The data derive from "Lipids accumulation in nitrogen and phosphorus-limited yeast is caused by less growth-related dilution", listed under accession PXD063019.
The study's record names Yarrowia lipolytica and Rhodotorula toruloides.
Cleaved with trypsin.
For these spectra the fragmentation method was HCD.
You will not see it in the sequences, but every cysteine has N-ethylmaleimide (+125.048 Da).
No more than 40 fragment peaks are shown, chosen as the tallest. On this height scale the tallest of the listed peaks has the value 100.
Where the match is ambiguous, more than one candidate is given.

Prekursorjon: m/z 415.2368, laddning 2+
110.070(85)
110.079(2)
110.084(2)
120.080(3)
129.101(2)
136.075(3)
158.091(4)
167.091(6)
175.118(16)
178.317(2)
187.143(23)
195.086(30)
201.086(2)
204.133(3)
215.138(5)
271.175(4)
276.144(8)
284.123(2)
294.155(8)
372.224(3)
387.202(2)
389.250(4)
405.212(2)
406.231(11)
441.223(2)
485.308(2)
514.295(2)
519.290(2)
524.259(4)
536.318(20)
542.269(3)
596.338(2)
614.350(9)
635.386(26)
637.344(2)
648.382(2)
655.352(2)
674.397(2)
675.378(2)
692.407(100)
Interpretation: HGVFTLR
Probability: 99%
Close rivals: none
Calculated mass: 828.4606 Da | Precursor mass error: -1.9 ppm | Intensity explained: 91% | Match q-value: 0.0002 | Neutral mass: 828.459 Da | Order taken from the database: none
Labelled peaks: 110.070 = imm(H), 120.080 = imm(F), 158.091 = y1-NH3, 167.091 = a2, 175.118 = y1, 187.143 = internal TL-CO, 195.086 = b2, 215.138 = internal TL, 271.175 = y2-NH3, 276.144 = b3-H2O, 294.155 = b3, 372.224 = y3-NH3, 389.250 = y3, 405.212 = internal GVFT, 406.231 = p-H2O(2+), 441.223 = b4, 519.290 = y4-NH3, 524.259 = b5-H2O, 536.318 = y4, 542.269 = b5, 635.386 = y5, 637.344 = b6-H2O, 655.352 = b6, 674.397 = y6-H2O, 675.378 = y6-NH3, 692.407 = y6